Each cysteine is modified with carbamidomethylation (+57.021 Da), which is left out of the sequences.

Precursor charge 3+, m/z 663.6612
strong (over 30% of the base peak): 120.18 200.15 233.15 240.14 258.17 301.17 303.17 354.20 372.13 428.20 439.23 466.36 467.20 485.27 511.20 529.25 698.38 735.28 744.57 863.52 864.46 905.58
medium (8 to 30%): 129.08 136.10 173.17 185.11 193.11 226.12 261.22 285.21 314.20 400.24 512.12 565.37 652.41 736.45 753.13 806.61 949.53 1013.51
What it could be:
#1 EQNIPTDNTIGAGIVYHF (99%)
Formula: C89H133N23O29 | Calculated monoisotopic mass: 1987.9640 Da | Share of listed intensity explained: 53% | Cleavages seen: 10 of 17 | Residues the ladder does not order: E1-Q2, P5-T9, G13-I14, H17-F18
Marked peaks:
ion	m/z
imm(F)	120.18
imm(Y)	136.10
b2-H2O	240.14
b2	258.17
y2-H2O	285.21
y2	303.17
b3-H2O	354.20
b3	372.13
y3	466.36
b4	485.27
y4	565.37
y6	735.28
y6 isotope	736.45
y14^2+	753.13
y7	806.61
y8	863.52
y8 isotope	864.46
b9	1013.51

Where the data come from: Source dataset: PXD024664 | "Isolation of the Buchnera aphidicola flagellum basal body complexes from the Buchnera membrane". The sample was sourced from Buchnera aphidicola str. APS (Acyrthosiphon pisum). Cleavage enzyme: trypsin. Which instrument? Orbitrap Fusion. Fragment tolerance: 0.5 m/z.